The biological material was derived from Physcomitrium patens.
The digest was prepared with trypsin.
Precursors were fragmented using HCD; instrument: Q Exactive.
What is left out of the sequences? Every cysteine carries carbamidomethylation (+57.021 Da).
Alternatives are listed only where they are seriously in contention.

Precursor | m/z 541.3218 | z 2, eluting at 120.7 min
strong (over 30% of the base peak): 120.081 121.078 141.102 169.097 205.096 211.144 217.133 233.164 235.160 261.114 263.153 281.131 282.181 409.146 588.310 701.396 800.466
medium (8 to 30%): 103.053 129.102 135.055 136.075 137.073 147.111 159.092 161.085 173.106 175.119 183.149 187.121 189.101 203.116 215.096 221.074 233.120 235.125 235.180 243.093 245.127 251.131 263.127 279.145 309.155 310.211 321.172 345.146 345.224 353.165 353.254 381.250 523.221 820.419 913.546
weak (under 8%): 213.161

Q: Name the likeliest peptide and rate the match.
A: {"APLVIGADGIR": 0.99}

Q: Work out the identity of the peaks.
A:
701.40	y7
169.10	b2
588.31	y6
800.47	y8
282.18	b3
141.10	a2
913.55	y9
345.22	y3
353.25	a4
175.12	y1
310.21	int PLV
381.25	b4

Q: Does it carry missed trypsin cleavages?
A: Missed sites: 0.

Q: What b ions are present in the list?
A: b2, b3 and b4.

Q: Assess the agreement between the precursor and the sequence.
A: Computed m/z 541.3218, giving -0.1 ppm error.